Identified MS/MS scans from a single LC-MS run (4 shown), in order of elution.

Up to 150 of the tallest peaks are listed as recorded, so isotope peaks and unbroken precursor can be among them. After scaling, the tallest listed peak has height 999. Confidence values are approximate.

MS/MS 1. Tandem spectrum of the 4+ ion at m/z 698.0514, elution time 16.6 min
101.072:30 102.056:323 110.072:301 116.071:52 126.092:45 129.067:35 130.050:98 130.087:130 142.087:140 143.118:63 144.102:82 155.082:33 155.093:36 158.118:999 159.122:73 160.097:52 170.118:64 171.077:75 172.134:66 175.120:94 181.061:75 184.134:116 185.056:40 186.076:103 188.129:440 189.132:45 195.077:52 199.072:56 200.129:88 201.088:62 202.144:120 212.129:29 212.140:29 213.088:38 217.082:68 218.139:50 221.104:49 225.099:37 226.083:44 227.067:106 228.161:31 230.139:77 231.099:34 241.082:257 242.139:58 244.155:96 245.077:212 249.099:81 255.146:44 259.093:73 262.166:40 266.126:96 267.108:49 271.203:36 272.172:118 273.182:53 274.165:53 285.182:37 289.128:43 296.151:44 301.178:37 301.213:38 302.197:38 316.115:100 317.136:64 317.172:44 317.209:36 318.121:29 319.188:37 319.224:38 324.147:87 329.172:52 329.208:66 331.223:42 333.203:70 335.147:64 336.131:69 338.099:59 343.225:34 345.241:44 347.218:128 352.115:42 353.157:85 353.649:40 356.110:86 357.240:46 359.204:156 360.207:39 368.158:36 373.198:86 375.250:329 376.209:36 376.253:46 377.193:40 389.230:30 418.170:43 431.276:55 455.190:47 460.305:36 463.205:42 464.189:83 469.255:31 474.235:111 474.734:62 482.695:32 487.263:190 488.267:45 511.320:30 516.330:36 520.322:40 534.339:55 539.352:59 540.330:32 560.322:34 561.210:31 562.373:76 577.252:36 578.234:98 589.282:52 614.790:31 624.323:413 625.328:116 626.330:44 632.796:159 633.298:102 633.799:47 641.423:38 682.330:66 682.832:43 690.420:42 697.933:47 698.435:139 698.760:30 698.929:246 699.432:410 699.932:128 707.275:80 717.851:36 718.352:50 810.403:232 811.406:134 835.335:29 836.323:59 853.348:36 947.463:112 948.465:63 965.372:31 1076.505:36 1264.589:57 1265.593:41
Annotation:
a1	101.072
Imm-E	102.056
Imm-H	110.072
y1	175.120
b2-NH3	199.072
y2-NH3	255.146
y2	272.172
b5-H2O++	289.128
DEA internal	316.115
b3-H2O	335.147
b3-NH3	336.131
b3	353.157
b6-H2O++	353.649
y3	359.204
y3 iso1	360.207
TEH internal	368.158
b7-H2O++	418.170
STEH internal	455.190
b4-H2O	463.205
b4-NH3	464.189
y4-H2O	469.255
y7++	474.235
y7++ iso1	474.734
b8-H2O++	482.695
y4	487.263
y4 iso1	488.267
b5-H2O	577.252
b5-NH3	578.234
y9++	589.282
y5	624.323
y5 iso1	625.328
y5 iso2	626.330
y10++	632.796
y10++ iso1	633.298
y10++ iso2	633.799
y11++	682.330
y11++ iso1	682.832
b6-NH3	707.275
y12++	717.851
y12++ iso1	718.352
y6	810.403
y6 iso1	811.406
b7-H2O	835.335
b7-NH3	836.323
b7	853.348
y7	947.463
y7 iso1	948.465
y8	1076.505
y10	1264.589
y10 iso1	1265.593
Match: QSHQNEEEEDEAVSTEHWHQSPR
Probability correct: 0.99
PTMs: none
Theoretical neutral mass: 2788.1709 Da
Explained intensity: 35%
Taxon: Mus musculus

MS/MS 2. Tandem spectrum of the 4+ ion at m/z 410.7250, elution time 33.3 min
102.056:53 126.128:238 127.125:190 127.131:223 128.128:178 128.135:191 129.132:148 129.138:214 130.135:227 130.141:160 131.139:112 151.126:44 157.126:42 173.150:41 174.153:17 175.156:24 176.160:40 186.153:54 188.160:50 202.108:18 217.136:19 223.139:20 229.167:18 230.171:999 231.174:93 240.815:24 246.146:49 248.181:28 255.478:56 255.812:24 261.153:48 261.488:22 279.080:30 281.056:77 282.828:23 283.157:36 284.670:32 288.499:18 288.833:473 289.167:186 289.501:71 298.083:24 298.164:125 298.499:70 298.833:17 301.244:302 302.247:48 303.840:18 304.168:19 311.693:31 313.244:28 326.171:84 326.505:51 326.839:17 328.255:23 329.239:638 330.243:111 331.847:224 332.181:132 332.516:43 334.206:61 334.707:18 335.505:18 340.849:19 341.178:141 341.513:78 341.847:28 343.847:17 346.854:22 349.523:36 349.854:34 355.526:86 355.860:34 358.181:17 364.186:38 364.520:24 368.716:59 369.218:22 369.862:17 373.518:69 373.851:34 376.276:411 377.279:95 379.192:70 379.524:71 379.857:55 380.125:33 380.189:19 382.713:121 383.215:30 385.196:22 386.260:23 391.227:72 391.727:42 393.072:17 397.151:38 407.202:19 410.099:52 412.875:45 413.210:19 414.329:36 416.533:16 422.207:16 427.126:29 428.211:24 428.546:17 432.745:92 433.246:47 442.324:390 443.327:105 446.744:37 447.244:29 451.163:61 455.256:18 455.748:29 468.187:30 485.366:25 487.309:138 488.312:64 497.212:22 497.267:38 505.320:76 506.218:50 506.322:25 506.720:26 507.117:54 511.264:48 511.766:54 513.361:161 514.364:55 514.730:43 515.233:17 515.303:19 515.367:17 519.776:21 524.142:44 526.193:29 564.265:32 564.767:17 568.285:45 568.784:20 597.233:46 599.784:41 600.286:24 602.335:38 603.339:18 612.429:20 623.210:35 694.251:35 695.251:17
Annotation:
Imm-E	102.056
reporter ion	126.128
reporter ion	127.125
reporter ion	127.131
reporter ion	128.128
reporter ion	128.135
reporter ion	129.132
reporter ion	129.138
reporter ion	130.135
reporter ion	130.141
reporter ion	131.139
intact tag	230.171
intact tag iso1	231.174
a1	301.244
a1 iso1	302.247
b1	329.239
b1 iso1	330.243
y1	376.276
y1 iso1	377.279
NQE(ca) internal	410.099
a2	414.329
b2	442.324
b2 iso1	443.327
a3	485.366
y2-H2O	487.309
y2-H2O iso1	488.312
y2	505.320
y6-NH3++	506.218
y2 iso1	506.322
y6-NH3++ iso1	506.720
b3	513.361
b3 iso1	514.364
y6++	514.730
y6++ iso1	515.233
NQE(ca)N internal	524.142
y7++	564.265
y7++ iso1	564.767
y8++	599.784
y8++ iso1	600.286
y3-NH3	602.335
y3-NH3 iso1	603.339
b4	612.429
Match: (tmt)-VLAVNQENEK(tmt) and a calcium ion in place of two protons (+37.947 Da), position not fixed by the fragments
Probability correct: 0.90
Taxon: Mus musculus

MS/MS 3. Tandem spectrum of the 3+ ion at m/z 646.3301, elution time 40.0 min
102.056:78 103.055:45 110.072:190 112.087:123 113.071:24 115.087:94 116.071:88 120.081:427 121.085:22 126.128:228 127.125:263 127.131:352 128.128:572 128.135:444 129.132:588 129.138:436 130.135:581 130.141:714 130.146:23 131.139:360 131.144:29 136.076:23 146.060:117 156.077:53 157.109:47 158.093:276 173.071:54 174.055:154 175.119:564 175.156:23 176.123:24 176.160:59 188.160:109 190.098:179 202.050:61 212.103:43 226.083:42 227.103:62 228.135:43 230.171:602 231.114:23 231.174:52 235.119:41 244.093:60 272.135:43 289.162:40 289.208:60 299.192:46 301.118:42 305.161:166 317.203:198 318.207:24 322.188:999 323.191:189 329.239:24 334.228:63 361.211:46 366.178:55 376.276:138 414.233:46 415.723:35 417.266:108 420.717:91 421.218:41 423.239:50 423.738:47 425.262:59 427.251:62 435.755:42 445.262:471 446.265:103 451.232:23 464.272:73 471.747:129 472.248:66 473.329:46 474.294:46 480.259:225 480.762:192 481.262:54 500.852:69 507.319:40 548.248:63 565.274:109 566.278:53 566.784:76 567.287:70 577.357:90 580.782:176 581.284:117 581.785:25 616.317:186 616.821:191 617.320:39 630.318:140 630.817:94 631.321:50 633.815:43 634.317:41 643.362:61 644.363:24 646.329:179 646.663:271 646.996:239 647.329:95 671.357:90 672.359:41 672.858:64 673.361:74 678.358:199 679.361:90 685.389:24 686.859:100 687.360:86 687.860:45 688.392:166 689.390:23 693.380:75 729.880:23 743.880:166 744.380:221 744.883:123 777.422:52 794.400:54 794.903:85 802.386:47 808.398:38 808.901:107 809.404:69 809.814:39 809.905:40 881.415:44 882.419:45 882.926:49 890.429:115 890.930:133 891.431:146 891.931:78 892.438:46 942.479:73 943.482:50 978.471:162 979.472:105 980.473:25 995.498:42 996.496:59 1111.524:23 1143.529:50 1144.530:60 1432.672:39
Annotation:
Imm-E	102.056
Imm-R-NH3	112.087
Imm-F	120.081
Imm-F iso1	121.085
reporter ion	126.128
reporter ion	127.125
reporter ion	127.131
reporter ion	128.128
reporter ion	128.135
reporter ion	129.132
reporter ion	129.138
reporter ion	130.135
reporter ion	130.141
reporter ion	130.146
reporter ion	131.139
reporter ion	131.144
y1-H2O	157.109
y1-NH3	158.093
y1	175.119
y1 iso1	176.123
NE-H2O internal	226.083
PE internal	227.103
LN internal	228.135
intact tag	230.171
intact tag iso1	231.174
NE internal	244.093
RD internal	272.135
a1	289.208
y2-NH3	305.161
b1	317.203
b1 iso1	318.207
y2	322.188
y2 iso1	323.191
b5++	414.233
a2	417.266
b2-H2O	427.251
b2	445.262
b2 iso1	446.265
y3	451.232
b6++	471.747
b6++ iso1	472.248
y4-NH3	548.248
y4	565.274
y4 iso1	566.278
b7++	580.782
b7++ iso1	581.284
b7++ iso2	581.785
b8++	630.318
b8++ iso1	630.817
b8++ iso2	631.321
y9++	633.815
y9++ iso1	634.317
a4	643.362
a4 iso1	644.363
p+++	646.329
p+++ iso1	646.663
p+++ iso2	646.996
p+++ iso3	647.329
b4	671.357
b4 iso1	672.359
y5	678.358
y5 iso1	679.361
b9++	686.859
b9++ iso1	687.360
b9++ iso2	687.860
b10++	743.880
b10++ iso1	744.380
b10++ iso2	744.883
y6	777.422
y12-NH3++	802.386
b11++	808.398
b6	942.479
b6 iso1	943.482
y7-NH3	978.471
y7-NH3 iso1	979.472
y7-NH3 iso2	980.473
y7	995.498
b7-NH3	1143.529
b7-NH3 iso1	1144.530
Match: (tmt)-SQPERDW(diox)VLNEFR
Probability correct: 0.90
PTMs: a TMT 6/10/11-plex tag on the N-terminus and dioxidation on W7
Theoretical neutral mass: 1935.9642 Da
Explained intensity: 72%
Taxon: Mus musculus

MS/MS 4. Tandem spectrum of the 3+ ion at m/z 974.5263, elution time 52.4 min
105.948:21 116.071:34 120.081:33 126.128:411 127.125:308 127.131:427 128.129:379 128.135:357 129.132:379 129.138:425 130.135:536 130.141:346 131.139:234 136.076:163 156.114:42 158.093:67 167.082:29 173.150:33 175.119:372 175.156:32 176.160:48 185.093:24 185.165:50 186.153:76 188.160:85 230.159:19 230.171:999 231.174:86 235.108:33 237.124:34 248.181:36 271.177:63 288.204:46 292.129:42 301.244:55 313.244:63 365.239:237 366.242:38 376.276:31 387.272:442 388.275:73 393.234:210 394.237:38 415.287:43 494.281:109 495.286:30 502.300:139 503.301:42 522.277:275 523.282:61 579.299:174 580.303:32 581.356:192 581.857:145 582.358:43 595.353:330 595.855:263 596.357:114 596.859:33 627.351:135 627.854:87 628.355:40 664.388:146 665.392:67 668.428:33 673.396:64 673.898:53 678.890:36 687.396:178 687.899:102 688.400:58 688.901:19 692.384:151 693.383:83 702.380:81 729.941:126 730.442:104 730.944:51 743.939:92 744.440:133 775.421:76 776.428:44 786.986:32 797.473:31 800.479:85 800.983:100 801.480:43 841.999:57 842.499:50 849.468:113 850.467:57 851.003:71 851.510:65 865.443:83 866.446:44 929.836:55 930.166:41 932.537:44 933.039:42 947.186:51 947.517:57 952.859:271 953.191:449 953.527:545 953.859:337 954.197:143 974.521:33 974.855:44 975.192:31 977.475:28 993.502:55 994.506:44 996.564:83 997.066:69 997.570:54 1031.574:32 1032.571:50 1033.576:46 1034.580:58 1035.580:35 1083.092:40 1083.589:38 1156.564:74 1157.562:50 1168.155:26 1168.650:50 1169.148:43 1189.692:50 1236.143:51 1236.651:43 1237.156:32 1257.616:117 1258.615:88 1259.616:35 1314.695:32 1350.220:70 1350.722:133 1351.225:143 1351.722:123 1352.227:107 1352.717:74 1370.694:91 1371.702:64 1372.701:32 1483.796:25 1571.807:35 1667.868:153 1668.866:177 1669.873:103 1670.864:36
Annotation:
reporter ion	126.128
reporter ion	127.125
reporter ion	127.131
reporter ion	128.129
reporter ion	128.135
reporter ion	129.132
reporter ion	129.138
reporter ion	130.135
reporter ion	130.141
reporter ion	131.139
Imm-Y	136.076
y1-NH3	158.093
y1	175.119
intact tag	230.171
intact tag iso1	231.174
y2-NH3	271.177
y2	288.204
a1	365.239
a1 iso1	366.242
y3	387.272
y3 iso1	388.275
b1	393.234
b1 iso1	394.237
a2	494.281
a2 iso1	495.286
y4	502.300
y4 iso1	503.301
b2	522.277
b2 iso1	523.282
b3	579.299
b3 iso1	580.303
b7++	627.351
b7++ iso1	627.854
b7++ iso2	628.355
a4	664.388
a4 iso1	665.392
b4	692.384
b4 iso1	693.383
y6	702.380
b5-CH4SO	775.421
b5-CH4SO iso1	776.428
y7	865.443
y7 iso1	866.446
p-CH4SO+++	952.859
p-CH4SO+++ iso1	953.191
p-CH4SO+++ iso2	953.527
p-CH4SO+++ iso3	953.859
y8	993.502
y8 iso1	994.506
y16-H2O++	1032.571
y9	1156.564
y9 iso1	1157.562
y10	1257.616
y10 iso1	1258.615
y10 iso2	1259.616
y11	1370.694
y11 iso1	1371.702
y11 iso2	1372.701
y14	1667.868
y14 iso1	1668.866
y14 iso2	1669.873
y14 iso3	1670.864
Match: (tmt)-YEGLM(ox)GK(tmt)PSILTYQYAEDVIR picked at isotope +1
Probability correct: 0.99
PTMs: a TMT 6/10/11-plex tag on the N-terminus, oxidation on M5 and a TMT 6/10/11-plex tag on K7
Theoretical neutral mass: 2919.5458 Da
Explained intensity: 66%
Taxon: Mus musculus

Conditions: Sample origin: Mus musculus. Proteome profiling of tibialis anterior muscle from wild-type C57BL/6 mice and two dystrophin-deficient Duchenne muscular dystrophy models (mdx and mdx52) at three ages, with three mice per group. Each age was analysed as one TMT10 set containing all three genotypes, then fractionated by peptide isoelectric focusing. Experimental condition: strain: C57BL/6 background; material: tibialis anterior muscle; health: mixed: healthy and Duchenne muscular dystrophy models; time: 80 weeks of age; multiplexed genotypes: wild type, mdx, mdx52 (3 mice each); fraction: IEF fraction 61. Protease for the digest: trypsin. Data were collected with HCD fragmentation on Q Exactive.